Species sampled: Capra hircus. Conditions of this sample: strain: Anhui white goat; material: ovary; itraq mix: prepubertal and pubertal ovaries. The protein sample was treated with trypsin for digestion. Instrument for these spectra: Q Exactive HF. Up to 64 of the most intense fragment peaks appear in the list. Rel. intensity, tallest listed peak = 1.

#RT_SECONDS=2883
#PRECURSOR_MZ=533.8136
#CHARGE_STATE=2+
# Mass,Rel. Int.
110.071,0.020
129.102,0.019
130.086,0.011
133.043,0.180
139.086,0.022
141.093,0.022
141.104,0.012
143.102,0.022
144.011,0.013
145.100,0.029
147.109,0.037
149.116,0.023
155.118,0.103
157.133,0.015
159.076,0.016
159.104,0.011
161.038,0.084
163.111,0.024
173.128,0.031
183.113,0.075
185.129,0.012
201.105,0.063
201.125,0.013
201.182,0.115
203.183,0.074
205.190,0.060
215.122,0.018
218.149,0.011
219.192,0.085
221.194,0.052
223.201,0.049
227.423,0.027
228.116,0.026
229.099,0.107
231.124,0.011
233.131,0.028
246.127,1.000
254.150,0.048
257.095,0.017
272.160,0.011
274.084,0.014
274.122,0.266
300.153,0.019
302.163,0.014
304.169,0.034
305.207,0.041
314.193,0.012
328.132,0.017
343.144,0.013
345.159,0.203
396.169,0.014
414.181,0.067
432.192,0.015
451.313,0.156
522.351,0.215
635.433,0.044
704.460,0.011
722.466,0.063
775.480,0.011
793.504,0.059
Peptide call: C[+57.0215]LASIAK[+304.2054]
Match confidence: almost certain
Molecular formula: C39[13C]7H83N12[15N]O13S; Calculated mass: 1065.6159 Da; Intensity explained: 62%; Backbone bonds with an ion: 5 of 6; Neutral mass: 1065.613 Da; Order not shown by the fragments: C1-L2
Assigned peaks: 246.127 a2, 274.122 b2, 522.351 y2, 345.159 b3, 133.043 a1, 451.313 y1, 414.181 b4-H2O, 722.466 y4, 793.504 y5, 254.150 int. LAS-H2O, 635.433 y3, 159.076 int. AS, 432.192 b4, 157.133 int. LA-CO, 185.129 int. LA, 272.160 int. LAS, 704.460 y4-H2O, 775.480 y5-H2O